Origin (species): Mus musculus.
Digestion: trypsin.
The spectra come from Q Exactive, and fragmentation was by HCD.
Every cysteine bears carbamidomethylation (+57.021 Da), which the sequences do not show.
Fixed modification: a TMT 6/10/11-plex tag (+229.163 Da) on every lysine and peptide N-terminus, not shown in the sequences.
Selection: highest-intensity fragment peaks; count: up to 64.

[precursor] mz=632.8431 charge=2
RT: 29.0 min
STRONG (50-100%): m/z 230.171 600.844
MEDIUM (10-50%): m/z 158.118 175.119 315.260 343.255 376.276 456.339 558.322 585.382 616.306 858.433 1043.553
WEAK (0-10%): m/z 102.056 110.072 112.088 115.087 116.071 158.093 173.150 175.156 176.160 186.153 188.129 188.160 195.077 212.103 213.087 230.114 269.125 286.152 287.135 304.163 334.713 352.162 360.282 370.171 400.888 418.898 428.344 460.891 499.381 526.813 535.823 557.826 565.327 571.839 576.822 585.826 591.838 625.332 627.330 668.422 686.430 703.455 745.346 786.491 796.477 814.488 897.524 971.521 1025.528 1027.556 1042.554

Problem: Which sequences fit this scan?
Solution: LIETQM[Oxidation]ER
Match confidence: 99%

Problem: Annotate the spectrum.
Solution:
| m/z | ion |
|---|---|
| 102.056 | immonium E |
| 112.088 | immonium R-NH3 |
| 158.093 | y1-NH3 |
| 175.119 | y1 |
| 230.171 | whole tag |
| 286.152 | y2-H2O |
| 287.135 | y2-NH3 |
| 304.163 | y2 |
| 315.260 | a1 |
| 343.255 | b1 |
| 428.344 | a2 |
| 456.339 | b2 |
| 585.382 | b3 |
| 600.844 | prec-CH4SO²⁺ |
| 616.306 | y5-CH4SO |
| 668.422 | b4-H2O |
| 686.430 | b4 |
| 745.346 | y6-CH4SO |
| 786.491 | a5 |
| 796.477 | b5-H2O |
| 814.488 | b5 |
| 858.433 | y7-CH4SO |
| 897.524 | b6-CH4SO |

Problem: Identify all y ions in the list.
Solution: y1 and y2.

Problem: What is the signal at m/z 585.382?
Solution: m/z: 585.382 | Ion: b3 | Description: the first 3 residues (LIE), charge 1+

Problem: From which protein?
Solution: CCR4-NOT transcription complex subunit 3 (Cnot3, Q8K0V4), residues 83 to 90.

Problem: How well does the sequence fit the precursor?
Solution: Theory gives m/z 632.8421; the error is then +1.6 ppm.